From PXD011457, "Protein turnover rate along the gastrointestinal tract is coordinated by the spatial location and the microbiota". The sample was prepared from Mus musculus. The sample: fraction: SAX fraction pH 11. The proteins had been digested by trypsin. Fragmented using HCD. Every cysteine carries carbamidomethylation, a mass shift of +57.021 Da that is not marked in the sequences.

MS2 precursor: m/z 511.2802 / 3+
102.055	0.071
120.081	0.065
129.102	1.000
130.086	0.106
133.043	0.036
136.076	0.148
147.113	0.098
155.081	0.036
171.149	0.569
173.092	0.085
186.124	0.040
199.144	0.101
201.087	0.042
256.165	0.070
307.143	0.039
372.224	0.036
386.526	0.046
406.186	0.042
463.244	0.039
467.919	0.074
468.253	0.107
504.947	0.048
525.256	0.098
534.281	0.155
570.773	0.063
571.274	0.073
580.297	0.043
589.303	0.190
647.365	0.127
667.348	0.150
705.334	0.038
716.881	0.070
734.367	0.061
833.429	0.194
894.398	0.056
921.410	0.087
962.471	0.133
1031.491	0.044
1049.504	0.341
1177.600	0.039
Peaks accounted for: 147.113 is y1+ +K; 307.143 is y2+ +C; 463.244 is y3+ +R; 534.281 is y4+ +A; 647.365 is y5+ +I; 833.429 is y7+ +GE; 962.471 is y8+ +E; 1049.504 is y9+ +S; 525.256 is y9++; 1177.600 is y10+ +K; 589.303 is y10++; 667.348 is y12++ +GV; 716.881 is y13++ +V; 199.144 is b2+ +VV; 256.165 is b3+ +G; 129.102 is y1-H2O+; 130.086 is y1-NH3+; 1031.491 is y9-H2O+; 580.297 is y10-H2O++; 171.149 is a2+; 372.224 is int(GVKS); 102.055 is Imm-E; 133.043 is Imm-C(cam)
Sequence: VVGVKSEGEIARCK (0.99)
Modifications: only the fixed ones
Calculated mass: 1530.8188 Da
Precursor error: -0.0 ppm
Share of listed intensity explained: 77%
Species: Mus musculus
Measured neutral mass: 1530.819 Da
Order not shown by the fragments: G8-E9